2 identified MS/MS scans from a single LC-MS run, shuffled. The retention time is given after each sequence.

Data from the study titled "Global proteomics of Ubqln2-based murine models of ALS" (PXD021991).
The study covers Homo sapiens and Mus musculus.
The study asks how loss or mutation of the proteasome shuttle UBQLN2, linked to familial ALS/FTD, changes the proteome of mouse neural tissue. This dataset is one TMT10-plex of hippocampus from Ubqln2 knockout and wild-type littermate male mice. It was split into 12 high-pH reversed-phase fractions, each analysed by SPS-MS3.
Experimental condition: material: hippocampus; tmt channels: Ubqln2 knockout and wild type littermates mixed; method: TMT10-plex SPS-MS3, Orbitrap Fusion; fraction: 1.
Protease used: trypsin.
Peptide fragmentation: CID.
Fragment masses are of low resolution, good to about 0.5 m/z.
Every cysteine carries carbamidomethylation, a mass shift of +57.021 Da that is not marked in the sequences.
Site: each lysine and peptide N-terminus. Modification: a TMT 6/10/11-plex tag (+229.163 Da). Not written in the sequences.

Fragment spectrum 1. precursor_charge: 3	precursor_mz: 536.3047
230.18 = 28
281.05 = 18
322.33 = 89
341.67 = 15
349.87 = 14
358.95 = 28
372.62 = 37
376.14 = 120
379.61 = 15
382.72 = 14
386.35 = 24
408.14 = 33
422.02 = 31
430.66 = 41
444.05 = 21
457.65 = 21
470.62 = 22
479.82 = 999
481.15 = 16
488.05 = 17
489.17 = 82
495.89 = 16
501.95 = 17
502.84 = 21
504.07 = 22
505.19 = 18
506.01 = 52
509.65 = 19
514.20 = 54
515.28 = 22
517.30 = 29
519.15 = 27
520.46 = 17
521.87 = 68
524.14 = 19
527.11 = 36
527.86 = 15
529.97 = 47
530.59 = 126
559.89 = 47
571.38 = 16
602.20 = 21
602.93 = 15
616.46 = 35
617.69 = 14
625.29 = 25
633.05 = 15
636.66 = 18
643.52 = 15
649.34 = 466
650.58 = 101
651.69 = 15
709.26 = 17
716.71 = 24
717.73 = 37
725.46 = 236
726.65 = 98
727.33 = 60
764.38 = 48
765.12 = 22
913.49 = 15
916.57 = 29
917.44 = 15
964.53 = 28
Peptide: RQETVDCLK (high, 99%)
Fragment assignments: 322.33: b3++; 372.62: b4++; 376.14: y1; 386.35: b1; 479.82: b6++; 489.17: y2; 514.20: b2; 515.28: b2 isotope; 530.59: p-H2O+++; 559.89: b7++; 616.46: b8++; 625.29: b3-H2O; 649.34: y3; 764.38: y4; 964.53: y6
RT: 18.0 min

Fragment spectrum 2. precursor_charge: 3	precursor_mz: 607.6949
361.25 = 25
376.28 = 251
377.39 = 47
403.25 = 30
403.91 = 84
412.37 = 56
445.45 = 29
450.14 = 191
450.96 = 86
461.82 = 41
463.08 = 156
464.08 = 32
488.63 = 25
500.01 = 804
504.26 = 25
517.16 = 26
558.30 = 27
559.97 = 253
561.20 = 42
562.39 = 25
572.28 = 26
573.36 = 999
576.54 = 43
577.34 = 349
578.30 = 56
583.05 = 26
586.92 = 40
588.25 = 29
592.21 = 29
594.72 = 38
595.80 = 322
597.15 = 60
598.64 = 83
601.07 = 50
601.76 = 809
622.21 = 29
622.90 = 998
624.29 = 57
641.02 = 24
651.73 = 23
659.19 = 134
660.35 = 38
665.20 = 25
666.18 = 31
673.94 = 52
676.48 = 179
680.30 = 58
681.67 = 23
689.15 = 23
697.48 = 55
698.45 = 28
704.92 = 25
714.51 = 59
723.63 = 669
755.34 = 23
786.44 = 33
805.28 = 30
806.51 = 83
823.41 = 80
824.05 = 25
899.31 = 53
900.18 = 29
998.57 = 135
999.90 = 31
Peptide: CVSPLLVFVNSK (high, 99%)
Fragment assignments: 376.28: y1; 377.39: y1 isotope; 450.14: b6++; 461.82: y6++; 500.01: b7++; 558.30: b3-H2O; 573.36: b8++; 577.34: y3; 578.30: y3 isotope; 601.76: p-H2O+++; 622.90: b9++; 676.48: y4; 723.63: b11++; 786.44: b5; 806.51: y5-NH3; 823.41: y5; 998.57: b7
RT: 143.2 min